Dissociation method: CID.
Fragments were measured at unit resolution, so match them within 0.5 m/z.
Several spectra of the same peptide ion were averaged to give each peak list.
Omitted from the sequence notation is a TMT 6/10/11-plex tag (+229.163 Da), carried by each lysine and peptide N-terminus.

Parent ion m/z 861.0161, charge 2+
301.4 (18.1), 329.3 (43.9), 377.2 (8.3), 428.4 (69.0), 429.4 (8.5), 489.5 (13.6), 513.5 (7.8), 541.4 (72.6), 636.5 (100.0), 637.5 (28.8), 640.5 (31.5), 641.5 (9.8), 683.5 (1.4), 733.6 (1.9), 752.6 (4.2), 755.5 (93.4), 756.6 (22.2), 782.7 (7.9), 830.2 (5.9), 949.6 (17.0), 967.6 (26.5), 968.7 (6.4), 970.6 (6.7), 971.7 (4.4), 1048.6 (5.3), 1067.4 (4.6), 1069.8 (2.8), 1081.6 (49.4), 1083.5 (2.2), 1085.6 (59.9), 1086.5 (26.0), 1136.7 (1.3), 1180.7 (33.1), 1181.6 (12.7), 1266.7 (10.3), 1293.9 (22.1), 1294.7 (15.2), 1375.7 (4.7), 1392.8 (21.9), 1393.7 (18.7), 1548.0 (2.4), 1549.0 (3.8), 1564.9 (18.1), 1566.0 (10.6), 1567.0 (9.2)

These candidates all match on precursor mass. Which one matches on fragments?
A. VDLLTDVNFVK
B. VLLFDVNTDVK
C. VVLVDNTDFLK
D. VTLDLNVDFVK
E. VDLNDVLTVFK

Answer: C, VVLVDNTDFLK. Totals of matched b and y ions: 2 for A, 3 for B, 13 for C, 2 for D and 2 for E.

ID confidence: 99%
Annotated peaks: 301.4 a1, 329.3 b1, 428.4 b2, 429.4 b2 iso1, 489.5 y2, 513.5 a3, 541.4 b3 or y7^2+, 636.5 y3, 637.5 y3 iso1, 640.5 b4, 641.5 b4 iso1, 733.6 y4-H2O, 755.5 b5, 756.6 b5 iso1, 949.6 y6-NH3, 970.6 b7, 971.7 b7 iso1, 1081.6 y7, 1085.6 b8, 1086.5 b8 iso1, 1180.7 y8, 1181.6 y8 iso1, 1293.9 y9, 1294.7 y9 iso1, 1375.7 y10-NH3, 1392.8 y10, 1393.7 y10 iso1